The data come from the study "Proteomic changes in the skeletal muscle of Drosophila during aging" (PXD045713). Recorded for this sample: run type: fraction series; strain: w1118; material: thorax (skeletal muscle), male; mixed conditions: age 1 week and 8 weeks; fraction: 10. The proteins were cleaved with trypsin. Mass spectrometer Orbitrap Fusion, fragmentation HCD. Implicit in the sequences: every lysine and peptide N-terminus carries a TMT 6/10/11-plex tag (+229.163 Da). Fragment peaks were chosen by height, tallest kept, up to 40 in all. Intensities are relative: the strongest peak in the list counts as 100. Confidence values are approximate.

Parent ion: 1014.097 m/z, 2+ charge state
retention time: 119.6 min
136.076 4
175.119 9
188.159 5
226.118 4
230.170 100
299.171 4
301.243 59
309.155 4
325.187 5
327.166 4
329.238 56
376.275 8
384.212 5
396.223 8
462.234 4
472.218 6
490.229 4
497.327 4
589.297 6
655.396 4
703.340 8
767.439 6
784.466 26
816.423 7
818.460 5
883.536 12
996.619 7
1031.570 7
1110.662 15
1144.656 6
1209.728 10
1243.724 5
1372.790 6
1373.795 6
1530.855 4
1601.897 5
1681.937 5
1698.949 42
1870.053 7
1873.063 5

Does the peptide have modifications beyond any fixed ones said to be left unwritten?
Modifications to report: none.

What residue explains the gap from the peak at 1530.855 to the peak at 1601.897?
Observed 71.042, residue mass 71.037, matched to alanine (A).

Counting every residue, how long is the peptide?
Number of residues: 17.

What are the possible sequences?
VPAGTYVNIVPLNALTR (firm)

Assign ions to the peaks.
y(1) at 175.12; y(7) at 784.47; y(8) at 883.54; y(9) at 996.62; y(10) at 1110.66; y(11) at 1209.73; y(12) at 1372.79; y(14) at 1530.86; y(15) at 1601.90; y(16) at 1698.95; b(1) at 329.24; b(3) at 497.33; b(5) at 655.40; b(6) at 818.46; b(8) at 1031.57; b(9) at 1144.66; b(10) at 1243.72; y(7)-NH3 at 767.44; y(16)-NH3 at 1681.94; a(1) at 301.24; internal PAG at 226.12; internal LNA at 299.17; internal PLN at 325.19; internal PAGT at 327.17; internal PLNA at 396.22; internal PAGTY at 490.23; internal PAGTYV at 589.30; Y immonium at 136.08; cleaved tag at 230.17; y(12) isotope at 1373.80